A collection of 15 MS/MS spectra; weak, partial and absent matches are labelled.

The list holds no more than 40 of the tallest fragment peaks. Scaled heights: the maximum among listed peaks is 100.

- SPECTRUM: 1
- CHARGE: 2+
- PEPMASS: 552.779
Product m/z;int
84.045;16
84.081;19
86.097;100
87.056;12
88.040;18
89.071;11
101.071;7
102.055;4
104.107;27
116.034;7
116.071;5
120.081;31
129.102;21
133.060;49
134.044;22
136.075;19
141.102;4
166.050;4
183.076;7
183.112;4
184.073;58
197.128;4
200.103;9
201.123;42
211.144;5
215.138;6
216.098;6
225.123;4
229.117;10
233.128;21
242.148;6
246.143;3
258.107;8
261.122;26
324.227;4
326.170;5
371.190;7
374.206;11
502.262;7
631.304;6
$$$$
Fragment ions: no ion series assigned
Plausible peptides: none found

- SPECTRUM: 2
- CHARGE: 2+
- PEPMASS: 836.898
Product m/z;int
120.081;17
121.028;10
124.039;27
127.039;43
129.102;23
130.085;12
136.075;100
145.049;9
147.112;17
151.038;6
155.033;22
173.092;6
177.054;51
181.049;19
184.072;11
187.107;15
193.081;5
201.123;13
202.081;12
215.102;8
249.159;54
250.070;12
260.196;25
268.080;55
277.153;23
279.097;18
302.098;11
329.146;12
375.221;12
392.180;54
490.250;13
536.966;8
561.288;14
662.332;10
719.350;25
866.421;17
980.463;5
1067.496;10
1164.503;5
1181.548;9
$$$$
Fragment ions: 147.112 [y1], 260.196 [y2], 375.221 [y3], 490.250 [y4], 561.288 [y5], 662.332 [y6], 719.350 [y7], 866.421 [y8], 980.463 [y9], 1067.496 [y10], 1181.548 [y11], 277.153 [b2], 392.180 [b3], 129.102 [y1-18], 130.085 [y1-17], 1164.503 [y11-17], 249.159 [a2], 173.092 [int(TA)], 184.072 [int(NS-18)], 187.107 [int(DV-28)], 202.081 [int(NS)], 215.102 [int(DV)], 279.097 [int(YD)], 302.098 [int(ADD)], 329.146 [int(DVN)], 120.081 [immonium F], 136.075 [immonium Y]
Plausible peptides:
* IYDVNSNFGTADDLK at M+1	secure
Explained intensity: 66% | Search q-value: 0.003

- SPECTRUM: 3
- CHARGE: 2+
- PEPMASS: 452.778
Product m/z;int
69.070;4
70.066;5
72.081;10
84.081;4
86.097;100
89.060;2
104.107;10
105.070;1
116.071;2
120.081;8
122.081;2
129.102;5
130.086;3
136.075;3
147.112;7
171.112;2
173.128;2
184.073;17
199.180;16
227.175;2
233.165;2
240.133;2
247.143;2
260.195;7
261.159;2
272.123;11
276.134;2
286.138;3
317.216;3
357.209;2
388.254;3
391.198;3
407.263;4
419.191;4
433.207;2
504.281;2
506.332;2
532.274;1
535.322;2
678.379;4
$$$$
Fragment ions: 147.112 [y1], 260.195 [y2], 407.263 [y3], 506.332 [y4], 678.379 [y6], 227.175 [b2], 129.102 [y1-18], 130.086 [y1-17], 199.180 [a2], 171.112 [int(LG)], 233.165 [int(FL-28)], 247.143 [int(VF)], 261.159 [int(FL)], 272.123 [int(GDV)], 286.138 [int(LGD)], 419.191 [int(GDVF)], 72.081 [immonium V], 84.081 [immonium K-17], 86.097 [immonium L/I], 120.081 [immonium F]
Plausible peptides:
* ILGDVFLK	favoured

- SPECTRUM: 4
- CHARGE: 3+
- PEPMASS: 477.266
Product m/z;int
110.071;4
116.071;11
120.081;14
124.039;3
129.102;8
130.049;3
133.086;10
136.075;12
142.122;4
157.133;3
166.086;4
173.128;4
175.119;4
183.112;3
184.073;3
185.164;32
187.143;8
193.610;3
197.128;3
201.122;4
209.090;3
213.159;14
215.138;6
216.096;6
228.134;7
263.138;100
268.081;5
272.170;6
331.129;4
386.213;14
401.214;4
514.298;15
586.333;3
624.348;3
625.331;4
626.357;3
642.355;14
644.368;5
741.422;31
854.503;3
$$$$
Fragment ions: 175.119 [y1], 386.213 [y4], 193.610 [y4(2+)], 586.333 [y6], 183.112 [b2-17], 136.075 [immonium Y]
Plausible peptides:
* KALDPYGVTVPGGR	uncertain

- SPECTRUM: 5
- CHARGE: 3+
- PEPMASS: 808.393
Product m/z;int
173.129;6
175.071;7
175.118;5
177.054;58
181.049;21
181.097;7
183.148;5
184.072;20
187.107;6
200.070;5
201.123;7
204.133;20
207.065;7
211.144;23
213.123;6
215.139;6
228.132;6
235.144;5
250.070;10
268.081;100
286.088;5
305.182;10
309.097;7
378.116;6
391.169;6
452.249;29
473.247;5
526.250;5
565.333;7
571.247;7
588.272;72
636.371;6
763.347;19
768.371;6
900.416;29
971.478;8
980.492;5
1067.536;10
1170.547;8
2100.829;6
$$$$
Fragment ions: 204.133 [y2], 305.182 [y3], 452.249 [y4], 565.333 [y5], 636.371 [y6], 1067.536 [y10], 473.247 [b4], 588.272 [b5], 900.416 [b8], 1170.547 [b11], 187.107 [y2-17], 571.247 [b5-17]
Plausible peptides:
* RTSQDPTNVNGWSSEQALFTGK	secure
Explained intensity: 36% | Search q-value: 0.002

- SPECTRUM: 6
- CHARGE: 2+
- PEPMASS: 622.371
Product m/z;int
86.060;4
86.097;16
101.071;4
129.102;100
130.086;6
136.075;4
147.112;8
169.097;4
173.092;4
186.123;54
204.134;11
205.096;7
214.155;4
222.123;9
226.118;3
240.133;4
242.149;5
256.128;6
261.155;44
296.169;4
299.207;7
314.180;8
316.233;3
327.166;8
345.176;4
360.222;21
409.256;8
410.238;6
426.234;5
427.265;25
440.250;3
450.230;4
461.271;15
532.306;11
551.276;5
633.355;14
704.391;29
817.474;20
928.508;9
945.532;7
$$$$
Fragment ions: 147.112 [y1], 204.134 [y2], 261.155 [y3], 360.222 [y4], 461.271 [y5], 532.306 [y6], 633.355 [y7], 704.391 [y8], 817.474 [y9], 945.532 [y10], 299.207 [b3], 427.265 [b4], 129.102 [y1-18], 130.086 [y1-17], 186.123 [y2-18], 928.508 [y10-17], 409.256 [b4-18], 410.238 [b4-17], 173.092 [int(AT)], 214.155 [int(QI-28)], 242.149 [int(QI)], 314.180 [int(GKQ)], 345.176 [int(ATAT)], 86.097 [immonium L/I], 101.071 [immonium Q]
Plausible peptides:
* IGKQIATATVGGK	secure
Explained intensity: 86% | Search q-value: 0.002

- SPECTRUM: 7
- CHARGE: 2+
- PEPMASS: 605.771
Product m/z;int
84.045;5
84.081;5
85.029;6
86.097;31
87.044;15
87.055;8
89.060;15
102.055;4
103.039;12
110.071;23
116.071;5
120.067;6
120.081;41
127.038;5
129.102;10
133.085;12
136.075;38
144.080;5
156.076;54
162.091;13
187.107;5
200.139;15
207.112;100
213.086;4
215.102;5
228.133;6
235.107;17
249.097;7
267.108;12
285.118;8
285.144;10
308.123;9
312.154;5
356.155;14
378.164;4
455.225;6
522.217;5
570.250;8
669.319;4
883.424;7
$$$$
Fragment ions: 156.076 [y1], 285.118 [y2], 356.155 [y3], 455.225 [y4], 570.250 [y5], 669.319 [y6], 235.107 [b2], 267.108 [y2-18], 207.112 [a2], 187.107 [int(VD-28)], 215.102 [int(VD)], 308.123 [int(SGY)], 378.164 [int(YVD)], 84.045 [immonium E-18], 102.055 [immonium E], 110.071 [immonium H], 120.081 [immonium F], 136.075 [immonium Y]
Plausible peptides:
* SFSGYVDVAEH	secure
Explained intensity: 63% | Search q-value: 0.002

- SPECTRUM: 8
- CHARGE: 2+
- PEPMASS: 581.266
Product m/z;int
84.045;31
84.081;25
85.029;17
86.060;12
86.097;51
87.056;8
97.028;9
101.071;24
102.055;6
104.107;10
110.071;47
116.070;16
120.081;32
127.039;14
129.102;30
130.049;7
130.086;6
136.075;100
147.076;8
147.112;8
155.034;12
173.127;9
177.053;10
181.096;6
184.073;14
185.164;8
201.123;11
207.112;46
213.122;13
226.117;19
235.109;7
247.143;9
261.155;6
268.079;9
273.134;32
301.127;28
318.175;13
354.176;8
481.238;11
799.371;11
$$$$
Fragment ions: 147.112 [y1], 261.155 [y2], 318.175 [y3], 481.238 [y4], 799.371 [y7], 235.109 [b2], 129.102 [y1-18], 130.086 [y1-17], 207.112 [a2], 84.045 [immonium Q-17], 84.081 [immonium K-17], 87.056 [immonium N], 101.071 [immonium Q], 120.081 [immonium F], 136.075 [immonium Y]
Plausible peptides:
* AYQGFNYGNK	probable
Explained intensity: 48% | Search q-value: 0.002

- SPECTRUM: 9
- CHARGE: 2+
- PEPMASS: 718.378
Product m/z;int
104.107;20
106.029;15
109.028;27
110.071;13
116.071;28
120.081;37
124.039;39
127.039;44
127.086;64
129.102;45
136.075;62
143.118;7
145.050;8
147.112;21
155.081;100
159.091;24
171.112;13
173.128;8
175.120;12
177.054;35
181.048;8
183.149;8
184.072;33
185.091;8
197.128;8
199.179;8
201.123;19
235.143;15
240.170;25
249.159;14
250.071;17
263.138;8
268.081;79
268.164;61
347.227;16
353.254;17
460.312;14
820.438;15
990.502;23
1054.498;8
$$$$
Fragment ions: 147.112 [y1], 347.227 [y3], 460.312 [y4], 820.438 [y8], 1054.498 [y10], 155.081 [b2], 268.164 [b3], 129.102 [y1-18], 990.502 [y10-64], 127.086 [a2], 240.170 [a3]
Plausible peptides:
* GPLISM[+15.9949]SGTDITVK at M+1	secure
Explained intensity: 38% | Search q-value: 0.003

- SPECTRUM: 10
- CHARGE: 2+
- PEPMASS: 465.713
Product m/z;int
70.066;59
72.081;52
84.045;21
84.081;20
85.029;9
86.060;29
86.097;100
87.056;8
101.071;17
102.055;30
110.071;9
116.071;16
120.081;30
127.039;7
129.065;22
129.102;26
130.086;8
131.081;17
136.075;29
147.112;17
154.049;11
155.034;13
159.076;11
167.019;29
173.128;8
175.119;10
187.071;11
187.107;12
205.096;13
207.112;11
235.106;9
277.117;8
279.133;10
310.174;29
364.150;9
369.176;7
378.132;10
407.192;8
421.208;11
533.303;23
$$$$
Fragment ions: 147.112 [y1], 310.174 [y2], 129.065 [b2], 129.102 [y1-18], 130.086 [y1-17], 421.208 [y3-18], 101.071 [a2], 364.150 [int(ESF)], 84.045 [immonium E-18], 84.081 [immonium K-17], 102.055 [immonium E], 120.081 [immonium F], 136.075 [immonium Y]
Plausible peptides:
* AGESFEYK	uncertain

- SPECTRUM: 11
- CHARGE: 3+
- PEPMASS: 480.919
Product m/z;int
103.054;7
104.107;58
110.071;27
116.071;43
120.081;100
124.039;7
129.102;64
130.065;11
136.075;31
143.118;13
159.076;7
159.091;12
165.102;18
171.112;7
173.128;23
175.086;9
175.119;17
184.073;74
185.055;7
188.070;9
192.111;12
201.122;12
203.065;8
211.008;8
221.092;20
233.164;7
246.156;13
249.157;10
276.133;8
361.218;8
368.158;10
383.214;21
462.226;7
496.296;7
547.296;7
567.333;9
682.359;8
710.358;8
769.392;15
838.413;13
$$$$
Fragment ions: 175.119 [y1], 246.156 [y2], 383.214 [y3], 192.111 [y3(2+)], 496.296 [y4], 567.333 [y5], 682.359 [y6], 769.392 [y7], 203.065 [a2], 110.071 [immonium H]
Plausible peptides:
* DDLKSLSDALHAR	secure
Explained intensity: 18% | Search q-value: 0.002

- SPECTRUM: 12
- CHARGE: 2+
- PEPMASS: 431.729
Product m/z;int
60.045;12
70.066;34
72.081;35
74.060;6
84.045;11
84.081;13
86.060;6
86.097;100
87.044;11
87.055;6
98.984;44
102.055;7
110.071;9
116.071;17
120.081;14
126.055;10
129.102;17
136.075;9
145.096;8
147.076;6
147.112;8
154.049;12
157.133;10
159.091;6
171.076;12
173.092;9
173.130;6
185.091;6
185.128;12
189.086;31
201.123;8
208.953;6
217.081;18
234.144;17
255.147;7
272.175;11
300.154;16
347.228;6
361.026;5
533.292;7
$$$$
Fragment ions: 147.112 [y1], 234.144 [y2], 347.228 [y3], 533.292 [y5], 217.081 [b2], 129.102 [y1-18], 60.045 [a1], 189.086 [a2], 300.154 [int(LAD)], 84.045 [immonium E-18], 84.081 [immonium K-17], 86.097 [immonium L/I], 102.055 [immonium E]
Plausible peptides:
* SELADISK	favoured

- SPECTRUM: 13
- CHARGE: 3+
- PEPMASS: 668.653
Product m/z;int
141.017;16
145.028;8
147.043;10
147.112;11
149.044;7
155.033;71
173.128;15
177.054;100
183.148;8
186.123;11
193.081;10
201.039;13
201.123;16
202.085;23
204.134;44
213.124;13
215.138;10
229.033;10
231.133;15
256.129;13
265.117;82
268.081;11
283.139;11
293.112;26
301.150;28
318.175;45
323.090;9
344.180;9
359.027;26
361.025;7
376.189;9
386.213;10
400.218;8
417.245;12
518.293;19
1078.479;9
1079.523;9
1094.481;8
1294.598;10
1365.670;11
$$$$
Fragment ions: 147.112 [y1], 204.134 [y2], 318.175 [y3], 417.245 [y4], 518.293 [y5], 293.112 [b2], 186.123 [y2-18], 301.150 [y3-17], 400.218 [y4-17], 265.117 [a2], 386.213 [int(TQR)]
Plausible peptides:
* YENGDSTQRYATVTVNGK at M+1	favoured
* YEN[+0.9840]GDSTQRYATVTVNGK	outside chance

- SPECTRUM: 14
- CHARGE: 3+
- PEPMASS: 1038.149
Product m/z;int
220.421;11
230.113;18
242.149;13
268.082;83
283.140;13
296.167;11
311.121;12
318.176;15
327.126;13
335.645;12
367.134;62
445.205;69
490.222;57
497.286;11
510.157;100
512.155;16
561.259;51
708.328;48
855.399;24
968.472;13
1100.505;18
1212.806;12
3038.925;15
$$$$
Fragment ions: 318.176 [y3], 490.222 [y5], 561.259 [y6], 708.328 [y7], 855.399 [y8], 968.472 [y9], 1100.505 [b12-18], 230.113 [int(TGA)], 242.149 [int(GAI)]
Plausible peptides:
* ISGSSTGAIDQTVIGDDTNM[+15.9949]YLFFAGDNGK at M+2	uncertain

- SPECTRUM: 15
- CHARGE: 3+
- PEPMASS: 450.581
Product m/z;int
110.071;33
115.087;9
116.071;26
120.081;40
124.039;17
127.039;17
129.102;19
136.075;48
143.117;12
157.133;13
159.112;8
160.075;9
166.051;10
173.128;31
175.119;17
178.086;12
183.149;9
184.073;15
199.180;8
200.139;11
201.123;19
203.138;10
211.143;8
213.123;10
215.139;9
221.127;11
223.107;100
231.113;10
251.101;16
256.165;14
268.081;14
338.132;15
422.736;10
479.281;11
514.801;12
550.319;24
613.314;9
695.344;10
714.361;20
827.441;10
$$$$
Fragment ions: 175.119 [y1], 422.736 [y7(2+)], 479.281 [y8(2+)], 514.801 [y9(2+)], 550.319 [y10(2+)], 251.101 [b2], 613.314 [y5-17], 714.361 [y6-17], 827.441 [y7-17], 223.107 [a2], 256.165 [int(AAL)], 136.075 [immonium Y]
Plausible peptides:
* SYAALLTANNRR	probable
Explained intensity: 41% | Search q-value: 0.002

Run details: Organism: Aspergillus niger. Colony section proteins digested with trypsin; peptides analysed by LC-MS/MS on a Q Exactive. The sample: extract: tryptic peptides. The digestion used trypsin. Mass spectrometer: Q Exactive.